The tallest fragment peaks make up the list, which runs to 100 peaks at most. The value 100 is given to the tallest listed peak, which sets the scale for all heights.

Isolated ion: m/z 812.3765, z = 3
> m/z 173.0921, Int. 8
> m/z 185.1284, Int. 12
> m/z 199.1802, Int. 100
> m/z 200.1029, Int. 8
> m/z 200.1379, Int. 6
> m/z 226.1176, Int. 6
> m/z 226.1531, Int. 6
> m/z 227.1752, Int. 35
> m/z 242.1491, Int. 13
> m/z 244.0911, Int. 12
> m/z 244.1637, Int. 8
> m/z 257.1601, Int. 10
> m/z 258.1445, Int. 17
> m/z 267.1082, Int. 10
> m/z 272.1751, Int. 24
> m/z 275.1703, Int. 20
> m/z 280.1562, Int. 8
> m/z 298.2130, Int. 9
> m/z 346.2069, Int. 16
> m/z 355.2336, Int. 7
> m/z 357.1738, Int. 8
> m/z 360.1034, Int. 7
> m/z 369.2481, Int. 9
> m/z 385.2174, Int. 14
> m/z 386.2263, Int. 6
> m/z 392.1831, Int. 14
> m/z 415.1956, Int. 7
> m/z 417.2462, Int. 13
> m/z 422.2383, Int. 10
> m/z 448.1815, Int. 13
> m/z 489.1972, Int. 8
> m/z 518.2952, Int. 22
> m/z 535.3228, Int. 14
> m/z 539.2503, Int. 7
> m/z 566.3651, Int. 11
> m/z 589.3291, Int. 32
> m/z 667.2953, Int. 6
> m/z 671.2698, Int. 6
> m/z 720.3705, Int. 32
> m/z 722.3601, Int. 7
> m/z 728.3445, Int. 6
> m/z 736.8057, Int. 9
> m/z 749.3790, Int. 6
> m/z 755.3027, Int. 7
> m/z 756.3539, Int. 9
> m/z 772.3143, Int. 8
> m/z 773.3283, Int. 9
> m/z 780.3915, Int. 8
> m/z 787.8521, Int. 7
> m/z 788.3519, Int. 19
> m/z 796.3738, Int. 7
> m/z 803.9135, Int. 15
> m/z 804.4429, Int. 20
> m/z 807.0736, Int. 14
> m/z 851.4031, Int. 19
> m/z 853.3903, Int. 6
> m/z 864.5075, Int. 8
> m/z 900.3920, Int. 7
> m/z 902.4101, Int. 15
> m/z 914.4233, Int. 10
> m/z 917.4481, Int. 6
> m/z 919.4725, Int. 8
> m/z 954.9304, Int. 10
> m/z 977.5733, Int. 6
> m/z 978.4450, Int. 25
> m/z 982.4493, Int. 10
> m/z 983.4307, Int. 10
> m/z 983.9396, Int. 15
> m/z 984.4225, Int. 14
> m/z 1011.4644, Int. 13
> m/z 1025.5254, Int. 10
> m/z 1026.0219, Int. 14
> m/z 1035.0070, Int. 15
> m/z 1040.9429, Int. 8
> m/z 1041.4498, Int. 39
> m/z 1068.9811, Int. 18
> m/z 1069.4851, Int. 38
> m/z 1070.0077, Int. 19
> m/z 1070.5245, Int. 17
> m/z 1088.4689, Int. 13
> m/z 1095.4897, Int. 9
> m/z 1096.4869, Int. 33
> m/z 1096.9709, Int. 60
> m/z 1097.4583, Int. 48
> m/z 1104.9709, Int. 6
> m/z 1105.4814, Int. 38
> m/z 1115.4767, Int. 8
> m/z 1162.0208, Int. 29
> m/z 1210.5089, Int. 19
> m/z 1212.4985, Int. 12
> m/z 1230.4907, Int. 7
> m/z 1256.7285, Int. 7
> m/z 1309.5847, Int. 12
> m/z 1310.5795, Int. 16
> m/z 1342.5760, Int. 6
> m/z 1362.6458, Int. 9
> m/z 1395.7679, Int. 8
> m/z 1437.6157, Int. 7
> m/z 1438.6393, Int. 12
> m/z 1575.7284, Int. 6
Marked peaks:
275.1703  y2 +QK
346.2069  y3 +A
417.2462  y4 +A
518.2952  y5 +T
589.3291  y6 +A
720.3705  y7 +M
851.4031  y8 +M
1095.4897  y10 +DE
1210.5089  y11 +D
1309.5847  y12 +V
1437.6157  y13 +Q
787.8521  y14++ +H
983.4307  y17++ +YVE
1040.9429  y18++ +D
1104.9709  y19++ +Q
227.1752  b2 +IL
355.2336  b3 +Q
728.3445  b12++
257.1601  y2-H2O
258.1445  y2-NH3
1096.4869  y19-NH3++
1438.6393  b12-NH3
199.1802  a2
357.1738  int(LQD)
360.1034  int(DDE)
392.1831  int(YVE)
983.9396  y17++ M+1
1310.5795  y12 M+1
Best hit: ILQDYVEHQVDDEMMATAAQK, 0.99
Modifications: none
Molecular formula: C103H163N27O37S2
Theoretical neutral mass: 2434.1145 Da
Bond coverage: 16 of 20
Organism: Cricetulus griseus
Precursor neutral mass: 2434.108 Da

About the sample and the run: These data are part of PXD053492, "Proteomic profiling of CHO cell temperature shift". Sample source (organism): Cricetulus griseus. Experimental condition: strain: CHO-K1 (monoclonal antibody producing); material: cells; medium: SFM-II; treatment: 37 °C (no shift). The proteins underwent trypsin digestion. Instrument: Orbitrap Eclipse; fragmentation: HCD.